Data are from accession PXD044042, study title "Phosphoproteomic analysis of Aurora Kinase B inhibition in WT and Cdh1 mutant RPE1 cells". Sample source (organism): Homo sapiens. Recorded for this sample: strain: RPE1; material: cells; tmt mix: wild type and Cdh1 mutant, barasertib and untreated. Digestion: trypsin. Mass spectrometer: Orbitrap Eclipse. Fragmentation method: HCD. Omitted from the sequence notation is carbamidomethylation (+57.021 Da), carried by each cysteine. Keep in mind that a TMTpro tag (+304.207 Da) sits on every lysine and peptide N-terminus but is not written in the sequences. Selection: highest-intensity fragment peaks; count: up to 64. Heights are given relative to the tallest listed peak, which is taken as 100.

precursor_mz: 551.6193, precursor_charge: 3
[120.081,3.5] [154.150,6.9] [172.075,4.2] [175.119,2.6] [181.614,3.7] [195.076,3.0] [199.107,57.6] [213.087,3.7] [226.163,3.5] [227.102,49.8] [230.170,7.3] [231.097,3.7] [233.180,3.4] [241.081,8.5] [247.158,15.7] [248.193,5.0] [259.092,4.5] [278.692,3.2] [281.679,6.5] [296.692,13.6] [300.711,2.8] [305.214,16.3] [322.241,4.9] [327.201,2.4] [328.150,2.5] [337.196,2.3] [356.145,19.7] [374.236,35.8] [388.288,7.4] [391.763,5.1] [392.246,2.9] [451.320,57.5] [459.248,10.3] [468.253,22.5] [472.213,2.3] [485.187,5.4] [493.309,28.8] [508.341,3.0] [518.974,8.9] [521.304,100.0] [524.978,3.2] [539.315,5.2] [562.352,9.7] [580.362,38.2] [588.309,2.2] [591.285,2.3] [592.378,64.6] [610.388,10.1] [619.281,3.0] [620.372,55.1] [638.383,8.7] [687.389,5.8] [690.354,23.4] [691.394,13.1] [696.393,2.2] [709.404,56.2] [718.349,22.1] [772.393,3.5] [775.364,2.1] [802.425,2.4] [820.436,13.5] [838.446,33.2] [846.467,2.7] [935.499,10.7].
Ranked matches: {"S[+79.9663]FVPEEEK": "99%"}
Modified residues: phosphorylation on S1
Monoisotopic mass: 1651.8356 Da
Error: +0.3 ppm
Bonds covered: 7 of 7
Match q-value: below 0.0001
Source protein: PHD finger protein 14 (PHF14, O94880)
Organism: Homo sapiens
Neutral mass: 1651.836 Da
Order taken from the database: none
Identified fragments:
m/z 120.081: immonium F
m/z 199.107: internal PE-CO
m/z 226.163: y1++
m/z 227.102: internal PE
m/z 231.097: internal EE-CO
m/z 241.081: internal EE-H2O
m/z 259.092: internal EE
m/z 281.679: y2-H2O++
m/z 305.214: whole tag
m/z 356.145: internal PEE
m/z 451.320: y1+
m/z 459.248: y5-H2O++
m/z 468.253: y5++
m/z 472.213: b1+
m/z 485.187: internal PEEE
m/z 521.304: b2-H3PO4+
m/z 562.352: y2-H2O+
m/z 580.362: y2+
m/z 591.285: a2+
m/z 619.281: b2+
m/z 620.372: b3-H3PO4+
m/z 690.354: a3+
m/z 691.394: y3-H2O+
m/z 709.404: y3+
m/z 718.349: b3+
m/z 820.436: y4-H2O+
m/z 838.446: y4+
m/z 846.467: b5-H3PO4+
m/z 935.499: y5+